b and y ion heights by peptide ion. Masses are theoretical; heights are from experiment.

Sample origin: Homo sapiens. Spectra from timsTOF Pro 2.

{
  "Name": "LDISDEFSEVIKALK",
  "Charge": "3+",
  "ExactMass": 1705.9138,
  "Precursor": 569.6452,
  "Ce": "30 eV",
  "productMz": [444.282,517.816,572.413,671.481,683.367,797.422,800.524,887.556,1163.667,1365.726],
  "int": [100,77,82,46,54,70,42,45,19,18],
  "ann": ["y8^2","y9^2","y5","y6","y12^2","y14^2","y7","y8","y10","y12"]
}

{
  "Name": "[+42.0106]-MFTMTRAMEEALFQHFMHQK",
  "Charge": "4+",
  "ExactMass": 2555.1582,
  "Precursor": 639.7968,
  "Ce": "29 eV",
  "productMz": [321.127,412.230,608.308,643.827,690.339,708.348,772.869,810.364,955.457,1215.609],
  "int": [72,67,88,53,37,61,100,44,42,42],
  "ann": ["b2","y3","y9^2","y10^2","y5","y11^2","y12^2","b6","y7","y9"]
}

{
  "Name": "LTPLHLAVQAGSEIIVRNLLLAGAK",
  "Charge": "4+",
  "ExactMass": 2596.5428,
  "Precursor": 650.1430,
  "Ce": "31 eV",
  "productMz": [459.293,478.306,522.814,527.840,584.382,640.924,659.362,675.419,705.446,746.456,748.962,777.472,812.991,845.524,877.020,926.554,962.073,1013.594,1018.615,1044.620,1280.841],
  "int": [34,30,24,42,42,58,24,24,34,27,24,100,58,47,30,38,22,42,51,33,11],
  "ann": ["y5","y9^2","b10^2","y10^2","y11^2","y12^2","b13^2","b6","y13^2","b7","y14^2","y15^2","y16^2","b8","y17^2","y18^2","y19^2","b19^2","y20^2","b10","y12"]
}